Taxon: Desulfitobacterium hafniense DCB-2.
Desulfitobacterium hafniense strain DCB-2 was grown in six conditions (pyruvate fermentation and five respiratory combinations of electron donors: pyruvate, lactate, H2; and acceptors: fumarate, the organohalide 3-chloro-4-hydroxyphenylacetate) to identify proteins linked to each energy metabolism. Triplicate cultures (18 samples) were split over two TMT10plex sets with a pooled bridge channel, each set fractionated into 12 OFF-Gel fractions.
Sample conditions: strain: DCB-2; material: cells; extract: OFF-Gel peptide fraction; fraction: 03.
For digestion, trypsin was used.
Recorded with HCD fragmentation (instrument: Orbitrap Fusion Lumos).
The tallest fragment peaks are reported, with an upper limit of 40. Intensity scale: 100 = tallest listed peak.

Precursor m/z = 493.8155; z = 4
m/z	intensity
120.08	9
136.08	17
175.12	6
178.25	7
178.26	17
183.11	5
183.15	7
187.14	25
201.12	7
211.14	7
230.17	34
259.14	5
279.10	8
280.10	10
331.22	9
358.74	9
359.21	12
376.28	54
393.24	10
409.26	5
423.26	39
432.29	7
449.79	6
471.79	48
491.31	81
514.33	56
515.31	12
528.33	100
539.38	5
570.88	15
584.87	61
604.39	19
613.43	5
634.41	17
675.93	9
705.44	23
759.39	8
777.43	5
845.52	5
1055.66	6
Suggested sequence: [+229.1629]-K[+229.1629]EEPLLVTIDK[+229.1629]
Est. probability: 0.99
Modified residues: a TMT 6/10/11-plex tag on the N-terminus, a TMT 6/10/11-plex tag on K1 and a TMT 6/10/11-plex tag on K11; Theoretical neutral mass: 1971.2225 Da; Intensity explained: 67%; Source protein: ATP-dependent Clp protease ATP-binding subunit ClpX (clpX, B8FVI0); Position in protein: 401-411; Organism: Desulfitobacterium hafniense; Precursor neutral mass: 1971.233 Da; Order taken from the database: K1-E2
Assigned peaks: 376.28: y1 | 491.31: y2 | 604.39: y3 | 705.44: y4 | 358.74: b2²⁺ | 845.52: b3 | 423.26: b3²⁺ | 471.79: b4²⁺ | 1055.66: b5 | 528.33: b5²⁺ | 584.87: b6²⁺ | 634.41: b7²⁺ | 675.93: b8-H2O²⁺ | 183.11: internal VT-H2O | 183.15: internal PL-CO | 201.12: internal VT | 211.14: internal PL | 230.17: tag ion